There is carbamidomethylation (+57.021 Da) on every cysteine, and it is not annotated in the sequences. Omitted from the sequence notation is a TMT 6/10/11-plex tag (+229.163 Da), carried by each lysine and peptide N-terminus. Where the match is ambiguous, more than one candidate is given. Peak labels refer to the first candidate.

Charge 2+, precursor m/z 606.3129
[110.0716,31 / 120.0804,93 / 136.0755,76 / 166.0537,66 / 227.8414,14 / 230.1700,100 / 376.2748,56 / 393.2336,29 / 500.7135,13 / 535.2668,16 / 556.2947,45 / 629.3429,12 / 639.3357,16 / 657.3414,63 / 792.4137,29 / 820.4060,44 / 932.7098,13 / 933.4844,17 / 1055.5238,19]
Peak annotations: y1 +M[Oxidation] = 166.0537 | b1 +Y = 393.2336 | b2 +Y = 556.2947 | b3 +T = 657.3414 | b4 +Y = 820.4060 | b5 +L = 933.4844 | b3-H2O = 639.3357 | a3 = 629.3429 | a4 = 792.4137 | Imm-Y = 136.0755 | intact tag = 230.1700
Leading candidate: YYTYLIM[Oxidation] - almost certain, 99%
Chemical formula: C56[13C]4H87N8[15N]O15S | Error: -2.8 ppm | Explained intensity: 66% | Bond coverage: 6 of 6 | Protein: Complement C3 (C3, P01024) | Peptide ends: one end was not made by the enzyme | Stretches of unproven order: none

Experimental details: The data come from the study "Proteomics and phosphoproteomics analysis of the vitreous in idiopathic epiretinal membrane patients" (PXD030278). Sample origin: Homo sapiens. The sample: material: vitreous humor. Digested with trypsin. Instrument: Orbitrap Exploris 480 (fragmentation by HCD).